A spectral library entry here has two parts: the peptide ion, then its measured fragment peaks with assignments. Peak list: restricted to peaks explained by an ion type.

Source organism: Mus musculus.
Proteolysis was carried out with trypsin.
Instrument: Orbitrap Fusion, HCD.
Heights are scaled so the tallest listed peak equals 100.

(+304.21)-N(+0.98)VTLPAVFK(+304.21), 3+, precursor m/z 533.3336
120.0814(86) = imm F
141.1030(13) = int(PA-CO)
169.0980(52) = int(PA)
268.1671(14) = int(PAV)
299.7004(6) = y2++
305.2168(14) = whole tag
420.2440(55) = b1+
433.2783(5) = y5++
451.3235(98) = y1+
519.3134(26) = b2+
598.3927(100) = y2+
602.3514(40) = b3-H2O+
620.3616(56) = b3+
697.4617(21) = y3+
705.4515(17) = a4+
715.4355(11) = b4-H2O+
733.4469(92) = b4+
768.4978(16) = y4+
865.5502(11) = y5+
873.5375(6) = a6+
901.5376(30) = b6+
How sure: 0.99

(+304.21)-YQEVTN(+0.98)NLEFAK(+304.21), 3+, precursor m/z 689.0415
102.0550(7) = imm E
120.0809(24) = imm F
201.1235(11) = int(VT)
215.1393(6) = int(LE-CO)
229.1187(7) = int(EV)
230.0774(17) = int(N(+0.98)N)
243.1342(9) = int(LE)
305.2152(28) = whole tag
331.1254(22) = int(TN(+0.98)N)
343.1618(6) = int(N(+0.98)NL)
440.2844(6) = a1+
444.2104(6) = int(TN(+0.98)NL)
451.3214(85) = y1+
468.2792(29) = b1+
522.3588(67) = y2+
596.3382(31) = b2+
669.4274(74) = y3+
697.3872(13) = a3+
725.3810(100) = b3+
780.4612(7) = y4-H2O+
796.4557(15) = a4+
798.4711(33) = y4+
824.4496(80) = b4+
907.4858(14) = b5-H2O+
911.5534(11) = y5+
925.4988(29) = b5+
1040.5264(7) = b6+
1136.5577(8) = b7-H2O+
1154.5667(20) = b7+
How sure: 0.85
Also possible: (+304.21)-YQEVTNN(+0.98)LEFAK(+304.21) (confidence 0.10)

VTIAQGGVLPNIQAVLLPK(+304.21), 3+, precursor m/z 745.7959
101.0709(4) = imm Q
183.1129(3) = b2-H2O+
185.1288(3) = int(IA)
200.1030(6) = int(AQ)
201.1235(6) = b2+
212.1030(15) = int(PN)
242.1500(3) = int(IQ)
274.6906(12) = y2++
296.1974(12) = b3-H2O+
299.1716(3) = int(QAV)
305.2149(5) = whole tag
313.1873(4) = int(IAQ)
314.2076(3) = b3+
325.1876(8) = int(LPN)
385.2455(6) = b4+
451.3212(35) = y1+
453.2463(12) = int(PNIQ)
513.3049(3) = b5+
524.2836(8) = int(PNIQA)
548.3743(100) = y2+
623.3549(3) = int(PNIQAV)
627.3483(3) = b7+
661.4584(11) = y3+
708.4047(5) = b8-H2O+
726.4156(5) = b8+
774.5423(5) = y4+
821.4896(4) = b9-H2O+
839.4996(10) = b9+
873.6127(2) = y5+
1050.5939(8) = b11+
1163.6770(4) = b12+
1164.6855(5) = b12+ 13C
How sure: 0.99